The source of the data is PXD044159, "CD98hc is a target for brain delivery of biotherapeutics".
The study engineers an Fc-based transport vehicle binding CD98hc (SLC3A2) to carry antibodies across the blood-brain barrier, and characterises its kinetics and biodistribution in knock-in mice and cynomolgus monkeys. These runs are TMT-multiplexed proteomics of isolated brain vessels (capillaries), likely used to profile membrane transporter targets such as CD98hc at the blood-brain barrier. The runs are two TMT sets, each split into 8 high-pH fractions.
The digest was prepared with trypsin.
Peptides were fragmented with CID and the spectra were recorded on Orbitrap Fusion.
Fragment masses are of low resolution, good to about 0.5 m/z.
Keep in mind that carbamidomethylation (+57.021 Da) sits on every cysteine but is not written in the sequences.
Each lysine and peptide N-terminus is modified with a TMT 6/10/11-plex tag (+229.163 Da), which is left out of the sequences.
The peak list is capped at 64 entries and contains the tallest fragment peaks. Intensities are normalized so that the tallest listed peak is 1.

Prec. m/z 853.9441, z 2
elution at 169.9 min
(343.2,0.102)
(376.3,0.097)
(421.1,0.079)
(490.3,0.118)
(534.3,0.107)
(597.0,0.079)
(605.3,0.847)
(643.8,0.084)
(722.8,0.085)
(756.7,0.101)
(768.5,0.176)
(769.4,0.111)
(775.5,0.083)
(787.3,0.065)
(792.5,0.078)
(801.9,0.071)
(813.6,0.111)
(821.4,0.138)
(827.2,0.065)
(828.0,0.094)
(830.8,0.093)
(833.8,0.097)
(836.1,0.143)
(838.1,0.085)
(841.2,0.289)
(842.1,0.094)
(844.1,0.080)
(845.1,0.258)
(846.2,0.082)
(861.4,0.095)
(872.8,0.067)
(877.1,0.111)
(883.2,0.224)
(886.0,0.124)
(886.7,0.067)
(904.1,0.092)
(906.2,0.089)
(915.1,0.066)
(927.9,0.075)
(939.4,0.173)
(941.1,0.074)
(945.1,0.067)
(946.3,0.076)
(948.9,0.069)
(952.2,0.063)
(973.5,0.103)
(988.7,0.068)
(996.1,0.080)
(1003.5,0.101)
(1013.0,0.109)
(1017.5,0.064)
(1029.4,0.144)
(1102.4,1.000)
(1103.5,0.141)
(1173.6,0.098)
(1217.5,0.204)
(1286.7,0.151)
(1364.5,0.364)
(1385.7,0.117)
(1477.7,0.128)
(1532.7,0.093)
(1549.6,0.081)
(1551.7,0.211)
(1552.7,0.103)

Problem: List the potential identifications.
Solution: LFDYFNQEVFR
Est. probability: 0.99

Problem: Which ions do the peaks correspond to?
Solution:
343.2 b1
421.1 y3
490.3 b2
605.3 b3
768.5 b4
769.4 b4 M+1
792.5 y6
845.1 prec-H2O++
939.4 y7
1029.4 b6
1102.4 y8
1103.5 y8 M+1
1217.5 y9
1286.7 b8
1364.5 y10
1385.7 b9
1532.7 b10

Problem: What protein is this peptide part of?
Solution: Inositol polyphosphate-5-phosphatase A (INPP5A, Q14642), residues 285 to 295.

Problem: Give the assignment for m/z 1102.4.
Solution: m/z 1102.4 is labelled y8, which refers to the last 8 residues (YFNQEVFR), charge 1+.